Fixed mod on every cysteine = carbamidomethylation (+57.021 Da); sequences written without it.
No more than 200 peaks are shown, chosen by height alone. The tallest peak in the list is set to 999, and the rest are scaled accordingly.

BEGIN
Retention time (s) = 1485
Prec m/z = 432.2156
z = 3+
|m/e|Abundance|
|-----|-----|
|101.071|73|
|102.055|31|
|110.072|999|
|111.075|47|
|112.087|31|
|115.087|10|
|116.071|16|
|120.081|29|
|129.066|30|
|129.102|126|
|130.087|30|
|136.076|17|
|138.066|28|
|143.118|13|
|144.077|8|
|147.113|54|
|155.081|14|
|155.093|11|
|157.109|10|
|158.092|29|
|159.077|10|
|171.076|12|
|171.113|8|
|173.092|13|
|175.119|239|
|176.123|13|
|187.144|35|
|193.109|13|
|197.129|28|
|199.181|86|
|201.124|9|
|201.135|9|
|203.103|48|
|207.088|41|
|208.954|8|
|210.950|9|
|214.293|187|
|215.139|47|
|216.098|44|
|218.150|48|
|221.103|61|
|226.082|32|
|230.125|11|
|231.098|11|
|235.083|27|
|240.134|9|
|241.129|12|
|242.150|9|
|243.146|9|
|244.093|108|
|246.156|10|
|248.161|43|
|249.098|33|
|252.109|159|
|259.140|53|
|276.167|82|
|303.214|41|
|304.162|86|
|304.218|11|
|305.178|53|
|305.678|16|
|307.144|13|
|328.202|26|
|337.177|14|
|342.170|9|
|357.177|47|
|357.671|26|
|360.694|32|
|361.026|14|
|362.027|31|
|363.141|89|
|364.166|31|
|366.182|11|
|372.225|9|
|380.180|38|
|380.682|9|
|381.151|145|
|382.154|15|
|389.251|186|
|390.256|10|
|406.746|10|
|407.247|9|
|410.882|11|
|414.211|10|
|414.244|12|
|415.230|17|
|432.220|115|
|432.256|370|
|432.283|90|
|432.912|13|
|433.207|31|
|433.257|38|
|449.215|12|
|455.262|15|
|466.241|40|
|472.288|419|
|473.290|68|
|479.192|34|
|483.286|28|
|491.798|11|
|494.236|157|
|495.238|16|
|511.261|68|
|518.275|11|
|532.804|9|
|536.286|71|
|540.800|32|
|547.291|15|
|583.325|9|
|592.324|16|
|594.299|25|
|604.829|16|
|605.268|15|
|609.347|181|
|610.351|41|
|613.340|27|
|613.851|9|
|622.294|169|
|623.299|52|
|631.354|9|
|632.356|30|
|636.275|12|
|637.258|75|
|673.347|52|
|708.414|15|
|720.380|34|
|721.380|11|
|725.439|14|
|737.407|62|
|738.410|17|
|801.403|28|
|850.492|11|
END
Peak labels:
ion	m/z
y1	175.119
y2	276.167
y3	389.251
y4	536.286
y5	673.347
y5 2+	337.177
y6	801.403
b2	252.109
b3	381.151
b4	494.236
b5	622.294
b6 2+	380.180
y1-H2O	157.109
y1-NH3	158.092
y2-NH3	259.140
y3-NH3	372.225
y4-CH4SO	472.288
y4-H2O	518.275
y5-CH4SO	609.347
y5-CH4SO 2+	305.178
y6-CH4SO	737.407
y7-CH4SO	850.492
b2-NH3	235.083
b3-H2O	363.141
b5-NH3	605.268
a4	466.241
a5	594.299
precursor-CH4SO 3+	410.882
int. IT-CO	187.144
int. IT-H2O	197.129
int. IT	215.139
int. NE-CO	216.098
int. NE-H2O	226.082
int. IQ	242.150
int. NE	244.093
int. NEI	357.177
imm(Q)	101.071
imm(E)	102.055
imm(H)	110.072
imm(R-NH3)	112.087
imm(H) isotope	111.075
y1 isotope	176.123
y5-CH4SO 2+ isotope	305.678
b6 2+ isotope	380.682
b3 isotope	382.154
y3 isotope	390.256
y4-CH4SO isotope	473.290
b4 isotope	495.238
y5-CH4SO isotope	610.351
b5 isotope	623.299
y6-CH4SO isotope	738.410
Proposed sequence: HNEIQHM[+15.9949]ITR, probability 99%
PTMs: oxidation on M7
Calculated monoisotopic mass: 1293.6248 Da
Mass error: +0.1 ppm
Bond coverage: 8 of 9
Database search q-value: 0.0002
Taxon: Homo sapiens
Residues whose order the peaks leave open: H1-N2

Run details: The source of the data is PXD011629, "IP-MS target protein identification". Sample conditions: material: SDS-PAGE gel band of immunoprecipitate; treatment: immunoprecipitation with monoclonal antibody; extract: antibody pull-down, in-gel digest. Protease: trypsin. The technique used to fragment the peptides was HCD.